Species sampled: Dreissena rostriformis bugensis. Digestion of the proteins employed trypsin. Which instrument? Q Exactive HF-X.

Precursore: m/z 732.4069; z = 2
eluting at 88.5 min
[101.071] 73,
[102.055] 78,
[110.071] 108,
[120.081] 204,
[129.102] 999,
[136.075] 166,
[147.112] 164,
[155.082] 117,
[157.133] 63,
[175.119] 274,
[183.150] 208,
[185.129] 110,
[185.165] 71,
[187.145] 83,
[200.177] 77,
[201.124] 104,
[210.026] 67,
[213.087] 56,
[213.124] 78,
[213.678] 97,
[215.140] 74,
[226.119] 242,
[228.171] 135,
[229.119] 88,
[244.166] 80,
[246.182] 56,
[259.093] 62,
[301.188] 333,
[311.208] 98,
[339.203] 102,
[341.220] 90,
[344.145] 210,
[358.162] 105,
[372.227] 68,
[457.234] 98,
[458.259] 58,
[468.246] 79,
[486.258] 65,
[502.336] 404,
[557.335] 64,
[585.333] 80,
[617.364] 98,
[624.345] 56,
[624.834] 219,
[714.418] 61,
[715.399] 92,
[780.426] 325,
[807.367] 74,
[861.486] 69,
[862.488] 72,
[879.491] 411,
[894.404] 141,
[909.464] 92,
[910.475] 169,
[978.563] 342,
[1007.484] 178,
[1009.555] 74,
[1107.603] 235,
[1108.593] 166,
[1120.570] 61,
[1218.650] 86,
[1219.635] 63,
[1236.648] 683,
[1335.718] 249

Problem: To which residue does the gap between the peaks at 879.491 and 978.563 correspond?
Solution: Between the peaks lies a gap of 99.072, matching valine (V), for which the residue mass is 99.068.

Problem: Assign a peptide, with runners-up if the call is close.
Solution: KVEEVVYDLTIR [0.99]

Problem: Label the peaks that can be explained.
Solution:
| m/z | ion |
|---|---|
| 175.12 | y(1) |
| 502.34 | y(4) |
| 617.36 | y(5) |
| 780.43 | y(6) |
| 879.49 | y(7) |
| 978.56 | y(8) |
| 1107.60 | y(9) |
| 1236.65 | y(10) |
| 1335.72 | y(11) |
| 228.17 | b(2) |
| 486.26 | b(4) |
| 372.23 | y(3)-NH3 |
| 861.49 | y(7)-H2O |
| 1218.65 | y(10)-H2O |
| 1219.64 | y(10)-NH3 |
| 339.20 | b(3)-H2O |
| 468.25 | b(4)-H2O |
| 200.18 | a(2) |
| 458.26 | a(4) |
| 187.15 | int LT-CO |
| 201.12 | int VE-CO |
| 215.14 | int LT |
| 229.12 | int VE |
| 259.09 | int EE |
| 358.16 | int VEE |
| 102.06 | imm E |
| 136.08 | imm Y |
| 862.49 | y(7)-H2O iso1 |

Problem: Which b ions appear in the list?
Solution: b2 and b4.

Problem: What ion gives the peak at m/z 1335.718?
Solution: The ion y(11) gives the peak at m/z 1335.718; it corresponds to the last 11 residues (VEEVVYDLTIR), charge 1+.

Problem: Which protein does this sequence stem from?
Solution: Translin (DPMN_176342, A0A9D4EB35, Dreissena polymorpha), residues 182 to 193.